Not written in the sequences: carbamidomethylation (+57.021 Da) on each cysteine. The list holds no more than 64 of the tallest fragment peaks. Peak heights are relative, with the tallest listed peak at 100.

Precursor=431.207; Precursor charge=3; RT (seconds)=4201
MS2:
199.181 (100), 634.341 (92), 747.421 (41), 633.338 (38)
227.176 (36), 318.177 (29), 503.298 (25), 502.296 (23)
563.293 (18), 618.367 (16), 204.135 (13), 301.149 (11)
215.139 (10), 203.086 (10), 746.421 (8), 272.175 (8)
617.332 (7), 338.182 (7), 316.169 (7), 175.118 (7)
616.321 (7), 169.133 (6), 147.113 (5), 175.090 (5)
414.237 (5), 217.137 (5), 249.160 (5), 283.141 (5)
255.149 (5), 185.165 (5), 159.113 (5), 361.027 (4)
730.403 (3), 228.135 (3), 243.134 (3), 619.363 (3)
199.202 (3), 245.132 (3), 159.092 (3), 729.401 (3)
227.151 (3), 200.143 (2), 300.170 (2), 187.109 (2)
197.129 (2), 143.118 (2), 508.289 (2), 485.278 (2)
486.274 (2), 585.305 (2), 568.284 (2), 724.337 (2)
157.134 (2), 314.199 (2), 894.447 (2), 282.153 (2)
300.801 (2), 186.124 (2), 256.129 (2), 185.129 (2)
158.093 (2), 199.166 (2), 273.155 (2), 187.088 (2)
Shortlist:
1. FPPDNSAPYGAR (85%)
Mods: none | Theoretical neutral mass: 1290.5993 Da | Share of listed intensity explained: 20% | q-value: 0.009 | Protein match: Fructose-1,6-bisphosphatase 1 (Fbp1, P19112) | Protein positions: 233-244 | Organism: Rattus norvegicus | Precursor neutral mass: 1290.599 Da | Residues the ladder does not order: F1-P2, P3-S6, P8-A11
Labelled peaks: y1-NH3 (158.093) | y1 (175.118) | a2 (217.137) | b2 (245.132) | y5 2+ (282.153) | y5 (563.293) | y6 (634.341)

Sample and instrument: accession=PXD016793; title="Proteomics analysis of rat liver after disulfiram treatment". Sample from Rattus norvegicus. Conditions of this sample: strain: Sprague-Dawley; material: liver; treatment: none (standard diet alone); dose: 0 mg/kg body weight; medium: standard diet; time: 12 weeks. The enzyme used for digestion was trypsin. The fragmentation method was HCD, and the measurements were made on Q Exactive.